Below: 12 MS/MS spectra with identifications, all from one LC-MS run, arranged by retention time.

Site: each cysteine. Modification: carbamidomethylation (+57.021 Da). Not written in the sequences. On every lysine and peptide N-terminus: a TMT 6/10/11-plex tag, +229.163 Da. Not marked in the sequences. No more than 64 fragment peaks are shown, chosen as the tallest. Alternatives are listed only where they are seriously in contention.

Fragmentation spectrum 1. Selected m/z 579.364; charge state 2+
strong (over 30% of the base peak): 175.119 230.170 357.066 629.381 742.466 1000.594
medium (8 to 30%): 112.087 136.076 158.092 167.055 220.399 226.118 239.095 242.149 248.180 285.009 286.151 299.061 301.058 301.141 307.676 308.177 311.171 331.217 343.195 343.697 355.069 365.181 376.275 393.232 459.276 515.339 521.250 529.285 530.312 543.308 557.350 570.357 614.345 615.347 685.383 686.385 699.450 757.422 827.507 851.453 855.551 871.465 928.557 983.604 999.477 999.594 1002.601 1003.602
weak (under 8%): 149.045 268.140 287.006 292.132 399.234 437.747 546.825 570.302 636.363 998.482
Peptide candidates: {"TQAVIIQR": "99%"}
Molecular formula: C48[13C]4H93N14[15N]O14
Bond coverage: 7 of 7
Protein's organism: Oceanidesulfovibrio marinus
Annotated peaks:
175.119,y1
699.450,y6
827.507,y7
331.217,b1
459.276,b2
530.312,b3
629.381,b4
742.466,b5
855.551,b6
983.604,b7
158.092,y1-NH3
286.151,y2-NH3
399.234,y3-NH3
570.357,p-H2O++
112.087,immonium R-NH3
230.170,tag ion

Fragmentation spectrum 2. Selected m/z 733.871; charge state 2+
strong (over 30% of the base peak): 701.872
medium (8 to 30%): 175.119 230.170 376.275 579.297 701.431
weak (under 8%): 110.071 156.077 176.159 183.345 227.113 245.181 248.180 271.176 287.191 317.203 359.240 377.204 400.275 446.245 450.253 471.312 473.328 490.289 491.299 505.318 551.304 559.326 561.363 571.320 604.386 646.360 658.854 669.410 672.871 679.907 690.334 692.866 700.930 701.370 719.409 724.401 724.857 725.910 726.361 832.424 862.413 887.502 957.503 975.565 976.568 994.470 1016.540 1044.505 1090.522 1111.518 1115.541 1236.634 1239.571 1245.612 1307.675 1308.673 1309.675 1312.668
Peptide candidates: {"SELSGEM(+15.99)EAIR": "90%"}
Molecular formula: C57[13C]4H104N15[15N]O23S
Bond coverage: 7 of 10
Annotated peaks:
175.119,y1
359.240,y3
317.203,b1
446.245,b2
559.326,b3
646.360,b4
832.424,b6
271.176,y2-NH3
571.320,y5-CH4SO
957.503,y9-CH4SO
1044.505,b8-CH4SO
1115.541,b9-CH4SO
701.872,p-CH4SO++
230.170,tag ion
Probable co-eluting peptide: GYEPADVEK (2+), giving y1 376.275, b2 450.253, y2 505.318, b3 579.297, y3 604.386, y4 719.409, b6 862.413, y6 887.502, y7 1016.540, b8 1090.522

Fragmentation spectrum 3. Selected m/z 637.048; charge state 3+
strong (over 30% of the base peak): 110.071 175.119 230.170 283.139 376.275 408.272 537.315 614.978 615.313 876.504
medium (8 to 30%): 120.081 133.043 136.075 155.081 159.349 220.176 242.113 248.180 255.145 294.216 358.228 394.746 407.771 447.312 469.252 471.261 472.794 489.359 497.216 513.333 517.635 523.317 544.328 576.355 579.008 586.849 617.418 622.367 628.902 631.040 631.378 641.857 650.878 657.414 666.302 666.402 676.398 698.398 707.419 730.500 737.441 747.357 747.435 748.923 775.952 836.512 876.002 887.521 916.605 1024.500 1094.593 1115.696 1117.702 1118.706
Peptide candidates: {"KLDEEVAGLHLAR": "99%"}
Molecular formula: C79[13C]8H147N21[15N]2O24
Bond coverage: 10 of 12
Protein's organism: Oceanidesulfovibrio marinus
Annotated peaks:
175.119,y1
666.402,y6
737.441,y7
836.512,y8
1094.593,y10
294.216,b1++
408.272,b3++
472.794,b4++
537.315,b5++
586.849,b6++
622.367,b7++
650.878,b8++
707.419,b9++
775.952,b10++
631.040,p-H2O+++
110.071,immonium H
230.170,tag ion
631.378,p-H2O+++ isotope
Probable co-eluting peptide: QSVIQIK (2+), giving y1 376.275, y2 489.359, b3 544.328, y3 617.418, b4 657.414, y4 730.500, y6 916.605

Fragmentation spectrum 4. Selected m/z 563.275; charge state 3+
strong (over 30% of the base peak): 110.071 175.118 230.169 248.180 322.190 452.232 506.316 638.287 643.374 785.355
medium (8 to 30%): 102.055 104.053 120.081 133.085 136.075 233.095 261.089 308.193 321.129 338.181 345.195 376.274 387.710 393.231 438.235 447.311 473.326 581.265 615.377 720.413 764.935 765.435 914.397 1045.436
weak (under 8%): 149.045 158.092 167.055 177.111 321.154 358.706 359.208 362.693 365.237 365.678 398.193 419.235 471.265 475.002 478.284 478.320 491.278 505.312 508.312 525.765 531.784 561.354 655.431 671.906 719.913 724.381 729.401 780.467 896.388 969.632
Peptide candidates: {"YLHMEFGGGEYR": "99%"}
Molecular formula: C74[13C]4H111N18[15N]O21S
Bond coverage: 9 of 11
Protein's organism: Oceanidesulfovibrio marinus
Annotated peaks:
175.118,y1
338.181,y2
581.265,y5
638.287,y6
785.355,y7
914.397,y8
1045.436,y9
393.231,b1
506.316,b2
643.374,b3
322.190,b3++
387.710,b4++
452.232,b5++
525.765,b6++
158.092,y1-NH3
321.154,y2-NH3
896.388,y8-H2O
365.237,a1
478.320,a2
615.377,a3
233.095,int. ME-CO
261.089,int. ME
102.055,immonium E
104.053,immonium M
110.071,immonium H
120.081,immonium F
136.075,immonium Y
230.169,tag ion

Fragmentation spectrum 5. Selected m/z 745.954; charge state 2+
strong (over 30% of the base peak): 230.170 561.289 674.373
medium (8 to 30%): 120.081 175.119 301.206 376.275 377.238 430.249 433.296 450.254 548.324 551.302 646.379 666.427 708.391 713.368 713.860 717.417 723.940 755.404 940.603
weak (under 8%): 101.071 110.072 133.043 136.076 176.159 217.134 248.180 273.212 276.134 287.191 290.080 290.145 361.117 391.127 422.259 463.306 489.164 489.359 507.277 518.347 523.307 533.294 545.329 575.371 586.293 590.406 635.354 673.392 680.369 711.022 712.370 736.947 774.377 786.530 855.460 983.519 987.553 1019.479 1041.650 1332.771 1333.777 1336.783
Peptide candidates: {"GYTPGPVTIK": "99%"}
Molecular formula: C64[13C]8H117N13[15N]2O18
Bond coverage: 7 of 9
Protein's organism: Oceanidesulfovibrio marinus
Annotated peaks:
376.275,y1
489.359,y2
590.406,y3
786.530,y5
940.603,y7
1041.650,y8
287.191,b1
450.254,b2
551.302,b3
533.294,b3-H2O
422.259,a2
523.307,a3
736.947,p-H2O++
136.076,immonium Y
230.170,tag ion

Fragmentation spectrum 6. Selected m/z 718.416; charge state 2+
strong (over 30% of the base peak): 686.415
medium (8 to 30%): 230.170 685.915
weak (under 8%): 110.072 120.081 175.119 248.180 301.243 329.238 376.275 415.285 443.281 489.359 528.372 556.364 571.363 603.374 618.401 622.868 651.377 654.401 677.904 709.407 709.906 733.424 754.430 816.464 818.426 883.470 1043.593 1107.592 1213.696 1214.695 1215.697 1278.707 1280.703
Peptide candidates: {"VNLM(+15.99)DELK": "99%"}
Molecular formula: C57[13C]8H112N12[15N]2O19S
Bond coverage: 7 of 7
Protein's organism: Oceanidesulfovibrio marinus
Annotated peaks:
376.275,y1
489.359,y2
618.401,y3
733.424,y4
1107.592,y7
329.238,b1
443.281,b2
556.364,b3
818.426,b5
816.464,y5-CH4SO
1043.593,y7-CH4SO
754.430,b5-CH4SO
883.470,b6-CH4SO
301.243,a1
415.285,a2
528.372,a3
686.415,p-CH4SO++
709.407,p-H2O++
709.906,p-NH3++
230.170,tag ion

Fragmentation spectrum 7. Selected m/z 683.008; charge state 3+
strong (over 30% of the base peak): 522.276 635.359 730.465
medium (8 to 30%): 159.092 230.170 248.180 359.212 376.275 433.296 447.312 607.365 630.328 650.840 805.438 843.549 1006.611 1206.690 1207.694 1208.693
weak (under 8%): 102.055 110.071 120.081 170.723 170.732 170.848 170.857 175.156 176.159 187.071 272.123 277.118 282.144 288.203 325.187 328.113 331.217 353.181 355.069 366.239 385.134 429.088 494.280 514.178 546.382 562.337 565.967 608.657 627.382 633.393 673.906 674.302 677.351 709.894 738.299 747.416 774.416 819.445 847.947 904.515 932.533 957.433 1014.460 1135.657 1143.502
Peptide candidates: {"IDGDPDDGEVGDWAK": "99%"}
Molecular formula: C83[13C]8H137N19[15N]2O32
Bond coverage: 8 of 14
Protein's organism: Oceanidesulfovibrio marinus
Annotated peaks:
376.275,y1
447.312,y2
633.393,y3
805.438,y5
904.515,y6
630.328,b4
957.433,b7
1014.460,b8
1143.502,b9
102.055,immonium E
159.092,immonium W
230.170,tag ion
Probable co-eluting peptide: EYIPSIGK (2+), giving y2 433.296, b2 522.276, y3 546.382, b3 635.359, y5 730.465, b5 819.445, y6 843.549, b6 932.533, y7 1006.611

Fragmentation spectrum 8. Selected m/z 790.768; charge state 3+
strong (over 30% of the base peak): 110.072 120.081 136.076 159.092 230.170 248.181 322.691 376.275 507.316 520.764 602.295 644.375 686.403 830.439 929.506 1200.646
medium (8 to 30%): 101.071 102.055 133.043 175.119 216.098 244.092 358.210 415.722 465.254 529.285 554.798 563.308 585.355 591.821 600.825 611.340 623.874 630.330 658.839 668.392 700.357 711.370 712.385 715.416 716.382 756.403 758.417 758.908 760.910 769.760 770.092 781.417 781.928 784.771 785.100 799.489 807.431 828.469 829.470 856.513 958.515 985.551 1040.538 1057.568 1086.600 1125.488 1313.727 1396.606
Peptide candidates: {"NAGLTIGETGGIQVDAHMK": "99%"}
Molecular formula: C96[13C]8H174N26[15N]2O32S
Bond coverage: 14 of 18
Annotated peaks:
376.275,y1
507.316,y2
644.375,y3
322.691,y3++
715.416,y4
358.210,y4++
830.439,y5
415.722,y5++
929.506,y6
465.254,y6++
1057.568,y7
529.285,y7++
585.355,b4
686.403,b5
799.489,b6
856.513,b7
985.551,b8
1086.600,b9
1200.646,b11
1313.727,b12
1040.538,y7-NH3
668.392,b5-H2O
216.098,int. TGG
101.071,immonium Q
102.055,immonium E
110.072,immonium H
230.170,tag ion

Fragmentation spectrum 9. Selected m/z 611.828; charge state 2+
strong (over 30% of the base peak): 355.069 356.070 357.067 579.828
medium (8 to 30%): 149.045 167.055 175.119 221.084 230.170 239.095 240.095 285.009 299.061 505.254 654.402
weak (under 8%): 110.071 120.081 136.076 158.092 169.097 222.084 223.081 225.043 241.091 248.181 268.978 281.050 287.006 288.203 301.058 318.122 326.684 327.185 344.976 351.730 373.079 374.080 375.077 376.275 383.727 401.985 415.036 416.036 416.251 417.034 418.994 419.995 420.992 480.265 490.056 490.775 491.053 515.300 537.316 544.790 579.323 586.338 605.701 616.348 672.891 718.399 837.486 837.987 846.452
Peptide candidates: {"M(+15.99)LLDLGCR": "90%"}
Molecular formula: C48[13C]4H92N13[15N]O15S2
Bond coverage: 3 of 7
Protein's organism: Oceanidesulfovibrio marinus
Annotated peaks:
175.119,y1
505.254,y4
846.452,y7
718.399,b4
158.092,y1-NH3
318.122,y2-NH3
654.402,b4-CH4SO
579.828,p-CH4SO++
230.170,tag ion

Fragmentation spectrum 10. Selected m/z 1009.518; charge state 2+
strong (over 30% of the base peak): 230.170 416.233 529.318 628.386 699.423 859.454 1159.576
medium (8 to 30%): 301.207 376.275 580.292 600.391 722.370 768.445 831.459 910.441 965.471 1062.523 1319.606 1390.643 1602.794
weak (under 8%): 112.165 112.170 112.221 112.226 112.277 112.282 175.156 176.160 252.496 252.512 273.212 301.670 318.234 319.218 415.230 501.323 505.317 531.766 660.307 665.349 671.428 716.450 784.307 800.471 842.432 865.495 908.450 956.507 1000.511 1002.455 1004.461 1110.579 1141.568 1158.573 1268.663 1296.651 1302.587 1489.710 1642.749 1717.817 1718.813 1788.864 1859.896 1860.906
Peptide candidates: {"ADLVACPPGWGCEK": "99%"}
Molecular formula: C83[13C]8H142N20[15N]2O25S2
Bond coverage: 13 of 13
Protein's organism: Oceanidesulfovibrio marinus
Annotated peaks:
376.275,y1
505.317,y2
665.349,y3
722.370,y4
908.450,y5
965.471,y6
1062.523,y7
531.766,y7++
1159.576,y8
580.292,y8++
1319.606,y9
660.307,y9++
1390.643,y10
1489.710,y11
1602.794,y12
1717.817,y13
301.207,b1
416.233,b2
529.318,b3
628.386,b4
699.423,b5
859.454,b6
956.507,b7
1110.579,b9
1296.651,b10
1642.749,b13
1141.568,y8-H2O
1302.587,y9-NH3
273.212,a1
501.323,a3
600.391,a4
671.428,a5
831.459,a6
1268.663,a10
1000.511,p-H2O++
230.170,tag ion
1718.813,y13 isotope

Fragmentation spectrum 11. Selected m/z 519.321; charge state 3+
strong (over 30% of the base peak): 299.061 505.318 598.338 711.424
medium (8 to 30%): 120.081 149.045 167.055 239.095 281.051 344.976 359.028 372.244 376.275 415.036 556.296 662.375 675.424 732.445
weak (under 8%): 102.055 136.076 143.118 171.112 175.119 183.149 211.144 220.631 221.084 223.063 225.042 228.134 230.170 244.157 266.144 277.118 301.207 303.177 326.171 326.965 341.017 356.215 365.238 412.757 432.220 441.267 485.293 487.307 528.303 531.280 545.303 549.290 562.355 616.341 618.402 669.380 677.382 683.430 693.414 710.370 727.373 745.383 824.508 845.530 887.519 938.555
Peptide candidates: {"AAPELLGGLEK": "99%"}
Molecular formula: C65[13C]8H124N14[15N]2O20
Bond coverage: 9 of 10
Protein's organism: Oceanidesulfovibrio marinus
Annotated peaks:
376.275,y1
505.318,y2
618.402,y3
675.424,y4
732.445,y5
845.530,y6
301.207,b1
372.244,b2
598.338,b4
711.424,b5
824.508,b6
938.555,b8
487.307,y2-H2O
244.157,y2-H2O++
693.414,b5-H2O
683.430,a5
228.134,int. LGG
356.215,int. ELL
102.055,immonium E
230.170,tag ion
Probable co-eluting peptide: M(+15.99)ATLFEALEQR (3+), giving y1 175.119, y2 303.177, y3 432.220, y4 545.303, b3 549.290, y5 616.341, b4 662.375, y6 745.383

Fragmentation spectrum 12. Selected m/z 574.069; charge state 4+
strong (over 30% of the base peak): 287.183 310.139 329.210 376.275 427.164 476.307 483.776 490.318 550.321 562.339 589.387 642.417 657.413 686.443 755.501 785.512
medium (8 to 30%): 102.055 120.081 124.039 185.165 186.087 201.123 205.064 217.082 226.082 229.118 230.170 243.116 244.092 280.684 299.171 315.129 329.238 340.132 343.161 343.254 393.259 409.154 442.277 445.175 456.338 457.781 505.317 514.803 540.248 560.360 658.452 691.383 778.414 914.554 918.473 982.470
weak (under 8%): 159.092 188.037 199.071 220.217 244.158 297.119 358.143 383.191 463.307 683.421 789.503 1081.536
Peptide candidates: {"VFPIVENALVGM(+15.99)SEGEK": "99%"}
Molecular formula: C97[13C]8H171N21[15N]2O31S
Bond coverage: 12 of 16
Protein's organism: Oceanidesulfovibrio marinus
Annotated peaks:
376.275,y1
505.317,y2
562.339,y3
691.383,y4
778.414,y5
982.470,y7
1081.536,y8
329.238,b1
476.307,b2
686.443,b4
785.512,b5
914.554,b6
244.158,y2-H2O++
918.473,y7-CH4SO
658.452,a4
297.119,int. ENA-H2O
299.171,int. NAL
315.129,int. ENA
343.161,int. VEN
102.055,immonium E
120.081,immonium F
230.170,tag ion
Probable co-eluting peptide: ILWLPPDPPSK (3+), giving b2 456.338, y2 463.307, y3 560.360, b3 642.417, y4 657.413, b4 755.501

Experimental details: The analysed material came from Oceanidesulfovibrio marinus. The sample: run type: fraction series; strain: CS1; material: cells. The proteins were cleaved with trypsin. Fragment spectra were generated by HCD and measured on Q Exactive Plus.